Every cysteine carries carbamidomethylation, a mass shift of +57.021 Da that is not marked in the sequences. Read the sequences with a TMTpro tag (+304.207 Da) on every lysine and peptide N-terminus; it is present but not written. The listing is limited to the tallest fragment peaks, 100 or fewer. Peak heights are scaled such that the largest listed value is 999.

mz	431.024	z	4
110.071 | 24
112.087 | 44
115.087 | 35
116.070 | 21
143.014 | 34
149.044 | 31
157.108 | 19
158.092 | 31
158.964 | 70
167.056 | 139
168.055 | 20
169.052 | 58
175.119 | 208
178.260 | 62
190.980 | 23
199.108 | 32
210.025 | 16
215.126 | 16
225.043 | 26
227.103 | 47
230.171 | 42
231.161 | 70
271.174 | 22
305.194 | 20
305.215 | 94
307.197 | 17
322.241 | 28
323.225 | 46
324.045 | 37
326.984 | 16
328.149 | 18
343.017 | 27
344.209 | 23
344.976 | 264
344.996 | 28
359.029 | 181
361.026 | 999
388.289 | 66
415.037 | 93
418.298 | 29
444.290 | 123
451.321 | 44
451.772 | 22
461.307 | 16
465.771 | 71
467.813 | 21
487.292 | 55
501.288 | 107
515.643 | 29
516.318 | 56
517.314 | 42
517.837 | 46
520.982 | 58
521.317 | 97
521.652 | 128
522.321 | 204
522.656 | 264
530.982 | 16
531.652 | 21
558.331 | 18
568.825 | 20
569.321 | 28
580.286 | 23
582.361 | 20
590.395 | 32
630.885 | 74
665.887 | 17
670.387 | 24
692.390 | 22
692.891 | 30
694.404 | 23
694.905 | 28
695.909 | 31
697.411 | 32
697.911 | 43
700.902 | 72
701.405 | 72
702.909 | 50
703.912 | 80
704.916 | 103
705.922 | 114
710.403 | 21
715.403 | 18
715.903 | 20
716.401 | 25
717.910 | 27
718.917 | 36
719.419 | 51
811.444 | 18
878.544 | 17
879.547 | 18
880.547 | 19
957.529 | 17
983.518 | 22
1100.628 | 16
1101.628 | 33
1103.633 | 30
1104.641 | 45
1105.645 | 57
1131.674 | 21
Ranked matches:
* RPETAAALKR	90%
Chemical formula: C63[13C]14H135N19[15N]4O20
Theoretical neutral mass: 1720.0605 Da
Backbone bonds with an ion: 6 of 9
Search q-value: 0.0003
Stretches of unproven order: T4-A6, L8-K9
Identified fragments: 175.119 = y1 | 517.837 = y7(2+) | 582.361 = y8(2+) | 630.885 = y9(2+) | 231.161 = b1(2+) | 344.209 = b3(2+) | 465.771 = b6(2+) | 501.288 = b7(2+) | 157.108 = y1-H2O | 158.092 = y1-NH3 | 590.395 = y2-NH3 | 271.174 = b2-NH3(2+) | 670.387 = b3-NH3 | 112.087 = immonium R-NH3 | 305.215 = intact tag

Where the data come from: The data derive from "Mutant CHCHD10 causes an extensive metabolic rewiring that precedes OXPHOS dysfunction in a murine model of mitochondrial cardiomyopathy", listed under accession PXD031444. The sample derives from Mus musculus. Peptides were generated by digestion with trypsin. Acquisition details: instrument Orbitrap Fusion Lumos, fragmentation HCD.